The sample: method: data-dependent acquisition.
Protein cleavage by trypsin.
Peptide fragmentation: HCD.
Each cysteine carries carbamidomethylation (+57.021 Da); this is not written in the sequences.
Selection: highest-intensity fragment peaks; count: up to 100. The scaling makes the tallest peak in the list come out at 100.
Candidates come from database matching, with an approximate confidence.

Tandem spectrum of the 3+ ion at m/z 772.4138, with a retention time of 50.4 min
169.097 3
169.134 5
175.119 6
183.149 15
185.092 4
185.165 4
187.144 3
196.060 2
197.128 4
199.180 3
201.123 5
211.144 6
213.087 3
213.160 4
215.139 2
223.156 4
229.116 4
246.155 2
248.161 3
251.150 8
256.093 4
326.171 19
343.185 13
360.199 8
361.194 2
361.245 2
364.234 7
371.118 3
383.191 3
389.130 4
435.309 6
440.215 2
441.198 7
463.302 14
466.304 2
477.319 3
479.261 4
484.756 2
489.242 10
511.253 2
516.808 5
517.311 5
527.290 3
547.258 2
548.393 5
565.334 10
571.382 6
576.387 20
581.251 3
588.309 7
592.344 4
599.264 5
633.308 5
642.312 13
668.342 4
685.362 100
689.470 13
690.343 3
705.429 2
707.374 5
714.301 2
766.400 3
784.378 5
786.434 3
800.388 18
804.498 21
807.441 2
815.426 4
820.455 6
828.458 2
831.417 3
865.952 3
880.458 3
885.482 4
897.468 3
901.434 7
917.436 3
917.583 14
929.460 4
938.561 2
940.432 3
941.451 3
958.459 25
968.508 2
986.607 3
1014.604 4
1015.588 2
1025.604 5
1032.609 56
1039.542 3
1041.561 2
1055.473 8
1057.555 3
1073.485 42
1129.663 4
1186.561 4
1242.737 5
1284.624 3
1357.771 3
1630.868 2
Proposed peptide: VLLHLIDIDPIDGTDPVENAR (prob. 99%)
PTMs: none; Chemical formula: C102H167N27O34; Calculated monoisotopic mass: 2314.2169 Da; Mass error: +1.2 ppm; Explained intensity: 79%; Measured neutral mass: 2314.220 Da
Ions assigned: y1 at 175.119, y2 at 246.155, y3 at 360.199, y4 at 489.242, y5 at 588.309, y6 at 685.362, y6^2 at 343.185, y7 at 800.388, y8 at 901.434, y9 at 958.459, y10 at 1073.485, y11 at 1186.561, y12^2 at 642.312, b2 at 213.160, b4 at 463.302, b5 at 576.387, b6 at 689.470, b7 at 804.498, b8 at 917.583, b9 at 1032.609, b9^2 at 516.808, b10 at 1129.663, b10^2 at 565.334, b11 at 1242.737, b12 at 1357.771, b15 at 1630.868, y6-NH3 at 668.342, y10-H2O at 1055.473, y12-H2O^2 at 633.308, b9-H2O at 1014.604, a2 at 185.165, a4 at 435.309, a5 at 548.393, internal PV-CO at 169.134, internal PI-CO at 183.149, internal DP-CO at 185.092, internal PV at 197.128, internal PI at 211.144, internal DP at 213.087, internal LH-CO at 223.156, internal LH at 251.150, internal IDP at 326.171, internal LLH at 364.234, internal PIDG at 383.191, internal DGTD at 389.130, internal PVEN at 440.215, internal DIDP at 441.198, internal LLHL at 477.319, internal HLID at 479.261, internal PVENA at 511.253, internal PIDGTD at 599.264, b9^2 iso1 at 517.311